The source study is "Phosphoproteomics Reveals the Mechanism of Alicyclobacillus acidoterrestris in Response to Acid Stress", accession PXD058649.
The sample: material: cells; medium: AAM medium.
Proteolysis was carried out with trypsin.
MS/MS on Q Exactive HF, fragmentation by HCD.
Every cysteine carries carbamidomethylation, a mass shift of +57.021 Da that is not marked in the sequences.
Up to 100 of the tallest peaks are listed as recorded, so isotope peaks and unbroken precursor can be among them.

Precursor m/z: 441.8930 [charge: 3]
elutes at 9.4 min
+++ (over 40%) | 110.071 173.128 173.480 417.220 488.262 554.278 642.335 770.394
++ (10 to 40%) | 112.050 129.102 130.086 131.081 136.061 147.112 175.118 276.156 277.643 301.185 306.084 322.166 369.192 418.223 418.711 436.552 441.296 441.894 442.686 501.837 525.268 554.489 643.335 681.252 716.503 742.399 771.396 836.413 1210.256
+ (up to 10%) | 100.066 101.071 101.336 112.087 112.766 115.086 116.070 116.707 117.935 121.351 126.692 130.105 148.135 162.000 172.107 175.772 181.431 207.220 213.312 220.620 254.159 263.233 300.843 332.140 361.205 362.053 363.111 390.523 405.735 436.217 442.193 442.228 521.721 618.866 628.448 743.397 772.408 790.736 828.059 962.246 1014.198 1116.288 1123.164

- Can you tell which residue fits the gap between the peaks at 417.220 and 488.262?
  The spacing of 71.042 matches alanine (A), whose residue mass is 71.037.

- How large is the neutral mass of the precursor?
  By the relation M = (m/z − 1.00728) × 3, M is 1322.657 Da.

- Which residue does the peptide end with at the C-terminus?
  It is arginine (R).

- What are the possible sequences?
    RPYAPGQHGQGR [firm]

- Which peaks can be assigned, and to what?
  - 101.071: imm. Q
- 110.071: imm. H
- 112.087: imm. R-NH3
- 175.118: y1
- 254.159: b2
- 277.643: y5++
- 417.220: b3
- 418.223: b3 13C
- 418.711: y8++
- 436.217: precursor-NH3+++
- 441.894: precursor+++
- 442.228: precursor+++ 13C
- 488.262: b4
- 554.278: y5
- 642.335: b6
- 643.335: b6 13C
- 742.399: a7
- 743.397: a7 13C
- 770.394: b7
- 771.396: b7 13C
- 836.413: y8